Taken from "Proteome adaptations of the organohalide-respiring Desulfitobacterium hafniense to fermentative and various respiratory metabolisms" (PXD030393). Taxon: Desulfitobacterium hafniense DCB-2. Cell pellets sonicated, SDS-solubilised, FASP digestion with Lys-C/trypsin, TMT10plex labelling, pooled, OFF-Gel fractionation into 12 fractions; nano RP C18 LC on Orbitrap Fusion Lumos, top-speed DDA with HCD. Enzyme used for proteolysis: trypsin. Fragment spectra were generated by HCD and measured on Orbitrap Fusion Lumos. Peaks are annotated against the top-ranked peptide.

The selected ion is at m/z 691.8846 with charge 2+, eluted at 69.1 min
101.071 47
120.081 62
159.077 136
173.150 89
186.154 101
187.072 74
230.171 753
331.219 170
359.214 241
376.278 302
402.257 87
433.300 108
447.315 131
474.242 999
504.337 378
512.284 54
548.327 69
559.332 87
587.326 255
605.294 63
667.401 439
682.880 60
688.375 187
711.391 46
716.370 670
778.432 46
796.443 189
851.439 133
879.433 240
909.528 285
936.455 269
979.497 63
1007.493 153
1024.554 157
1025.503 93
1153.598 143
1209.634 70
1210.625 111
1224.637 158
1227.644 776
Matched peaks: 230.171 -> whole tag; 331.219 -> a1; 359.214 -> b1; 376.278 -> y1; 447.315 -> y2; 474.242 -> b2; 504.337 -> y3; 559.332 -> a3; 587.326 -> b3; 667.401 -> y4; 682.880 -> precursor-H2O(2+); 688.375 -> a4; 716.370 -> b4; 778.432 -> y5-H2O; 796.443 -> y5; 851.439 -> a5; 879.433 -> b5; 909.528 -> y6; 936.455 -> b6; 979.497 -> a7; 1007.493 -> b7; 1024.554 -> y7
Putative peptide: (tmt)-EN(deam)LEYGAK(tmt) [99%]
Molecular formula: C56[13C]8H101N11[15N]2O20
Calculated mass: 1381.7495 Da
Precursor mass error: +3.7 ppm
Share of listed intensity explained: 73%
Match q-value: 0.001
Order not fixed by the main ion series: none